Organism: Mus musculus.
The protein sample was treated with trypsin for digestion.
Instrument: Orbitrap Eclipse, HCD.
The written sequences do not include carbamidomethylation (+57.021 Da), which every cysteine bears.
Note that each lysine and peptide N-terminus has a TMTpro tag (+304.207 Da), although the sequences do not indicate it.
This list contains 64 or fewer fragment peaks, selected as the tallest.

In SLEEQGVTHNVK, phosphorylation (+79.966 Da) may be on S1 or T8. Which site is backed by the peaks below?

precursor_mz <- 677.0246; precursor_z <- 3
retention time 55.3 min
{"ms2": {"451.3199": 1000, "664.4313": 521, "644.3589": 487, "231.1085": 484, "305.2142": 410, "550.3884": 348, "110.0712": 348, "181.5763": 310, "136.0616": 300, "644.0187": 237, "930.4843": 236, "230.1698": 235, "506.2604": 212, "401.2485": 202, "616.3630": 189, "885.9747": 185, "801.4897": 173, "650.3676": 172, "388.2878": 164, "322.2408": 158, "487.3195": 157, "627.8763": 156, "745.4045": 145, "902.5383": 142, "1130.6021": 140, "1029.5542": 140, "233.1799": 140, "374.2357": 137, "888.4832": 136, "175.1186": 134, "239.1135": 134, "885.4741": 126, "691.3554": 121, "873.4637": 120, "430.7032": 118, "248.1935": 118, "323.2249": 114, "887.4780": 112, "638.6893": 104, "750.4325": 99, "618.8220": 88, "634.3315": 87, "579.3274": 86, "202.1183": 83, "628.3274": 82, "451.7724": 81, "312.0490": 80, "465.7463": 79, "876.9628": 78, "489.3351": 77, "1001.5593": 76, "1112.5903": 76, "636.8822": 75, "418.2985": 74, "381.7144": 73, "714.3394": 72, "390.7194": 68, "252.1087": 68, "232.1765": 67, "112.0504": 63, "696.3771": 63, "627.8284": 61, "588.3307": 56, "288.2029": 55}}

A fit to y5++ at 451.7724, b3+ at 714.3394 and y5+ at 902.5383 is obtained with S1 and not with T8. S1 carries the modification: S[+79.9663]LEEQGVTHNVK.

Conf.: almost certain, 99%
Explained peaks: 110.0712 = imm. H | 239.1135 = internal TH | 252.1087 = internal HN | 305.2142 = whole tag | 401.2485 = y4++ | 451.3199 = y1+ | 451.7724 = y5++ | 487.3195 = b2-H3PO4+ | 550.3884 = y2+ | 616.3630 = b3-H3PO4+ | 634.3315 = b9-H3PO4++ | 664.4313 = y3+ | 691.3554 = b10-H3PO4++ | 714.3394 = b3+ | 745.4045 = b4-H3PO4+ | 801.4897 = y4+ | 873.4637 = b5-H3PO4+ | 902.5383 = y5+ | 930.4843 = b6-H3PO4+ | 1029.5542 = b7-H3PO4+ | 1130.6021 = b8-H3PO4+